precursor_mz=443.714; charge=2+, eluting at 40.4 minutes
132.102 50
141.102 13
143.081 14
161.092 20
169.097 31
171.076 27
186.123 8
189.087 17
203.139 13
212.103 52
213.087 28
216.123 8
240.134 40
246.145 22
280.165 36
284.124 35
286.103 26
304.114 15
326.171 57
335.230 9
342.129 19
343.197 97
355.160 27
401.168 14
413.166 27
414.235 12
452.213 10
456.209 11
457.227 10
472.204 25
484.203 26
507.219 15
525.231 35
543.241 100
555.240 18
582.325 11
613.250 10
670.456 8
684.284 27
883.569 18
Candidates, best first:
* APDEAAEAL (99%)
PTMs: none
Calculated monoisotopic mass: 885.4080 Da
Intensity explained: 28%
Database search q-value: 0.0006
Organism: Homo sapiens
Neutral mass: 885.413 Da
Order not shown by the fragments: A1-P2
Assigned peaks: 132.102 [y1] | 284.124 [b3] | 169.097 [b2] | 684.284 [b7] | 413.166 [b4] | 484.203 [b5] | 342.129 [int. PDE] | 555.240 [b6] | 401.168 [int. EAAE] | 203.139 [y2] | 141.102 [a2] | 456.209 [a5] | 613.250 [int. PDEAAE]

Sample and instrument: Organism of origin: Homo sapiens. The sample: strain: C1R.B*35:01; material: B-lymphoblastoid cells; genotype: transfected with HLA-B*35:01; treatment: uninfected; extract: HLA class I peptides immunopurified with W6/32 antibody; fraction: pool 1. Digestion protocol: none (no protease). Acquisition instrument: Q Exactive.